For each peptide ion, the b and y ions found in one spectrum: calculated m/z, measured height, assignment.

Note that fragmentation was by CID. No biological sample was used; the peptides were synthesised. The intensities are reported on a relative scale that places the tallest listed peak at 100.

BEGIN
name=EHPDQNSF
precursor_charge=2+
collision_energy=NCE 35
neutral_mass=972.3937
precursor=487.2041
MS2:
| 166.086 | 14 | y1
| 253.118 | 8 | y2
| 267.109 | 5 | b2
| 364.162 | 2 | b3
| 367.161 | 3 | y3
| 404.665 | 29 | b7²⁺
| 422.683 | 5 | y7²⁺
| 479.188 | 100 | b4
| 607.247 | 3 | b5
| 707.299 | 3 | y6
| 721.290 | 7 | b6
| 808.322 | 25 | b7
END

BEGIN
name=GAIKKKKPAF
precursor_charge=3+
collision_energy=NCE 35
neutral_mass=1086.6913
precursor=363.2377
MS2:
| 129.066 | 11 | b2
| 166.086 | 15 | y1
| 242.150 | 4 | b3
| 249.674 | 1 | b5²⁺
| 295.687 | 5 | y5²⁺
| 313.721 | 7 | b6²⁺
| 334.176 | 3 | y3
| 370.245 | 2 | b4
| 377.769 | 3 | b7²⁺
| 423.782 | 21 | y7²⁺
| 426.295 | 2 | b8²⁺
| 462.271 | 55 | y4
| 480.324 | 100 | y8²⁺
| 498.340 | 3 | b5
| 515.842 | 4 | y9²⁺
| 590.366 | 4 | y5
| 626.435 | 1 | b6
| 718.461 | 4 | y6
END

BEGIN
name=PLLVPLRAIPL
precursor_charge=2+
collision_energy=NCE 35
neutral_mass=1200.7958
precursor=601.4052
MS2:
| 211.144 | 7 | b2
| 229.155 | 41 | y2
| 324.228 | 19 | b3
| 342.239 | 1 | y3
| 395.271 | 12 | b7²⁺
| 413.276 | 2 | y4
| 423.297 | 24 | b4
| 430.789 | 4 | b8²⁺
| 439.795 | 2 | y8²⁺
| 487.331 | 22 | b9²⁺
| 496.337 | 2 | y9²⁺
| 520.349 | 2 | b5
| 535.858 | 11 | b10²⁺
| 552.879 | 6 | y10²⁺
| 569.377 | 5 | y5
| 779.514 | 68 | y7
| 860.572 | 4 | b8
| 878.582 | 11 | y8
| 973.656 | 100 | b9
| 991.666 | 13 | y9
END

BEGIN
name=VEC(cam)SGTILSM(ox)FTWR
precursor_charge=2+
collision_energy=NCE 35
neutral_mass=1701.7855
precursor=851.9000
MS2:
| 361.198 | 17 | y2
| 389.149 | 6 | b3
| 462.246 | 14 | y3
| 476.181 | 2 | b4
| 533.202 | 3 | b5
| 609.314 | 24 | y4
| 614.313 | 2 | y10²⁺
| 634.250 | 5 | b6
| 737.844 | 50 | y12²⁺
| 747.334 | 21 | b7
| 756.350 | 20 | y5
| 802.366 | 5 | y13²⁺
| 843.382 | 100 | y6
| 860.418 | 7 | b8
| 947.450 | 5 | b9
| 956.466 | 79 | y7
| 1069.550 | 22 | y8
| 1094.486 | 8 | b10
| 1170.598 | 9 | y9
| 1227.619 | 13 | y10
| 1241.554 | 8 | b11
| 1314.651 | 11 | y11
| 1342.602 | 12 | b12
| 1474.682 | 3 | y12
| 1528.681 | 7 | b13
END

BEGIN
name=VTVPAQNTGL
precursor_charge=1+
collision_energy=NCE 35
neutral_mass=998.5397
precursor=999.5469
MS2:
| 532.273 | 2 | y5
| 596.340 | 3 | b6
| 700.362 | 100 | y7
| 710.383 | 3 | b7
| 799.431 | 12 | y8
| 811.431 | 4 | b8
| 868.452 | 2 | b9
END

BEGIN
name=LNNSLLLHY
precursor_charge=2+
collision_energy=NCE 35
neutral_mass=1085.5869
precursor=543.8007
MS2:
| 182.081 | 5 | y1
| 228.134 | 42 | b2
| 273.158 | 3 | y4²⁺
| 319.140 | 62 | y2
| 342.177 | 11 | b3
| 429.209 | 17 | b4
| 430.237 | 8 | y7²⁺
| 432.224 | 42 | y3
| 453.264 | 27 | b8²⁺
| 487.259 | 10 | y8²⁺
| 655.377 | 12 | b6
| 658.392 | 46 | y5
| 745.424 | 39 | y6
| 768.461 | 11 | b7
| 859.467 | 100 | y7
| 905.520 | 8 | b8
| 973.510 | 14 | y8
END

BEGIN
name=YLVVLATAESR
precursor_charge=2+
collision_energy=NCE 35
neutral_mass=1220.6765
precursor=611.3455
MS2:
| 262.151 | 13 | y2
| 277.155 | 39 | b2
| 376.223 | 37 | b3
| 391.194 | 37 | y3
| 462.231 | 46 | y4
| 473.272 | 5 | y9²⁺
| 475.292 | 35 | b4
| 563.278 | 60 | y5
| 588.376 | 68 | b5
| 634.315 | 100 | y6
| 659.413 | 42 | b6
| 747.400 | 72 | y7
| 760.460 | 29 | b7
| 831.497 | 19 | b8
| 846.468 | 64 | y8
| 945.536 | 59 | y9
| 960.540 | 14 | b9
| 1047.572 | 5 | b10
END

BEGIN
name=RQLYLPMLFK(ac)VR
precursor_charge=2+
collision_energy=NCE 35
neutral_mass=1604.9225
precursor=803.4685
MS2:
| 274.187 | 6 | y2
| 285.167 | 5 | b2
| 386.229 | 6 | b6²⁺
| 398.251 | 4 | b3
| 418.247 | 3 | y6²⁺
| 444.293 | 6 | y3
| 451.749 | 2 | b7²⁺
| 466.773 | 4 | y7²⁺
| 508.292 | 4 | b8²⁺
| 523.315 | 2 | y8²⁺
| 561.314 | 28 | b4
| 591.361 | 19 | y4
| 604.847 | 2 | y9²⁺
| 661.389 | 4 | y10²⁺
| 666.878 | 11 | b10²⁺
| 674.398 | 76 | b5
| 704.445 | 14 | y5
| 716.413 | 10 | b11²⁺
| 725.418 | 10 | y11²⁺
| 771.451 | 27 | b6
| 835.486 | 6 | y6
| 902.492 | 38 | b7
| 932.539 | 98 | y7
| 1015.576 | 40 | b8
| 1045.623 | 38 | y8
| 1162.644 | 42 | b9
| 1208.686 | 34 | y9
| 1321.770 | 56 | y10
| 1332.750 | 28 | b10
| 1431.818 | 63 | b11
| 1449.829 | 100 | y11
END

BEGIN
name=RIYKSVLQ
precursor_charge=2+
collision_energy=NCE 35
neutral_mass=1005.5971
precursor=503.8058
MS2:
| 147.076 | 14 | y1
| 260.160 | 31 | y2
| 270.192 | 4 | b2
| 281.179 | 1 | b4²⁺
| 324.695 | 1 | b5²⁺
| 359.229 | 2 | y3
| 374.229 | 4 | b6²⁺
| 425.755 | 6 | y7²⁺
| 430.771 | 17 | b7²⁺
| 433.256 | 24 | b3
| 446.261 | 4 | y4
| 561.351 | 38 | b4
| 574.356 | 4 | y5
| 648.383 | 10 | b5
| 737.419 | 3 | y6
| 747.451 | 52 | b6
| 850.503 | 3 | y7
| 860.535 | 100 | b7
END

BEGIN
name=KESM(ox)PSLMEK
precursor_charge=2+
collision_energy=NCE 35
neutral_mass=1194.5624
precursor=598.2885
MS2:
| 258.145 | 9 | b2
| 276.155 | 6 | y2
| 407.196 | 7 | y3
| 460.714 | 3 | b8²⁺
| 492.212 | 3 | b4
| 520.280 | 3 | y4
| 525.236 | 3 | b9²⁺
| 534.241 | 7 | y9²⁺
| 589.265 | 100 | b5
| 676.297 | 1 | b6
| 704.365 | 27 | y6
| 789.381 | 6 | b7
| 851.400 | 4 | y7
| 920.422 | 14 | b8
| 938.432 | 27 | y8
| 1049.464 | 16 | b9
| 1067.475 | 27 | y9
END

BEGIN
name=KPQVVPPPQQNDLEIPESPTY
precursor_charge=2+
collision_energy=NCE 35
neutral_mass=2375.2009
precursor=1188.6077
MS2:
| 380.182 | 9 | y3
| 453.282 | 1 | b4
| 467.214 | 10 | y4
| 552.350 | 26 | b5
| 649.403 | 2 | b6
| 693.309 | 83 | y6
| 806.393 | 10 | y7
| 842.457 | 4 | b15²⁺
| 843.509 | 1 | b8
| 890.983 | 1 | b16²⁺
| 935.436 | 1 | y8
| 955.505 | 1 | b17²⁺
| 971.567 | 2 | b9
| 999.021 | 8 | b18²⁺
| 1048.520 | 2 | y9
| 1098.071 | 3 | b20²⁺
| 1099.626 | 2 | b10
| 1213.669 | 1 | b11
| 1328.696 | 4 | b12
| 1441.780 | 5 | b13
| 1570.822 | 11 | b14
| 1630.760 | 1 | y14
| 1683.906 | 100 | b15
| 1824.865 | 26 | y16
| 1910.002 | 3 | b17
| 1997.034 | 4 | b18
END

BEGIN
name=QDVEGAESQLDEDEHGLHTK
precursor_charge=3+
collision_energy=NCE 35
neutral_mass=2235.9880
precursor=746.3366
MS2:
| 244.093 | 2 | b2
| 248.160 | 2 | y2
| 343.161 | 4 | b3
| 346.696 | 2 | y6²⁺
| 385.219 | 3 | y3
| 411.217 | 2 | y7²⁺
| 468.730 | 2 | y8²⁺
| 472.204 | 2 | b4
| 498.303 | 1 | y4
| 529.225 | 1 | b5
| 533.252 | 7 | y9²⁺
| 555.325 | 5 | y5
| 590.765 | 6 | y10²⁺
| 600.262 | 3 | b6
| 647.307 | 8 | y11²⁺
| 692.384 | 9 | y6
| 711.336 | 9 | y12²⁺
| 729.305 | 9 | b7
| 754.852 | 20 | y13²⁺
| 819.374 | 44 | y14²⁺
| 821.426 | 3 | y7
| 854.892 | 18 | y15²⁺
| 883.403 | 100 | y16²⁺
| 936.453 | 1 | y8
| 947.924 | 51 | y17²⁺
| 995.425 | 2 | b18²⁺
| 997.458 | 32 | y18²⁺
| 1045.948 | 2 | b19²⁺
| 1054.972 | 5 | y19²⁺
| 1065.496 | 1 | y9
| 1180.523 | 2 | y10
END

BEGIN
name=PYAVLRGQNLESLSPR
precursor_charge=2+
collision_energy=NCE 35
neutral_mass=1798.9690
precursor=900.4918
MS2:
| 261.123 | 6 | b2
| 272.172 | 7 | y2
| 332.160 | 19 | b3
| 359.204 | 8 | y3
| 431.229 | 11 | b4
| 472.288 | 4 | y4
| 500.272 | 3 | b9²⁺
| 544.313 | 8 | b5
| 556.814 | 6 | b10²⁺
| 559.320 | 80 | y5
| 621.336 | 3 | b11²⁺
| 628.839 | 6 | y11²⁺
| 664.852 | 5 | b12²⁺
| 685.381 | 6 | y12²⁺
| 688.362 | 11 | y6
| 700.414 | 28 | b6
| 721.394 | 3 | b13²⁺
| 734.915 | 7 | y13²⁺
| 757.436 | 9 | b7
| 764.910 | 2 | b14²⁺
| 770.434 | 11 | y14²⁺
| 801.446 | 14 | y7
| 813.436 | 3 | b15²⁺
| 851.965 | 8 | y15²⁺
| 885.494 | 74 | b8
| 915.489 | 12 | y8
| 999.537 | 12 | b9
| 1043.548 | 8 | y9
| 1100.569 | 95 | y10
| 1112.621 | 12 | b10
| 1241.664 | 100 | b11
| 1256.671 | 3 | y11
| 1328.696 | 11 | b12
| 1369.755 | 1 | y12
| 1441.780 | 23 | b13
| 1528.812 | 28 | b14
| 1625.865 | 10 | b15
END

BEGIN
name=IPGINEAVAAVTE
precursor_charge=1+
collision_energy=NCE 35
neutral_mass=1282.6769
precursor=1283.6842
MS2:
| 495.293 | 1 | b5
| 624.335 | 4 | b6
| 695.372 | 5 | b7
| 794.441 | 20 | b8
| 865.478 | 16 | b9
| 936.515 | 36 | b10
| 1035.583 | 100 | b11
| 1136.631 | 8 | b12
| 1170.600 | 3 | y12
END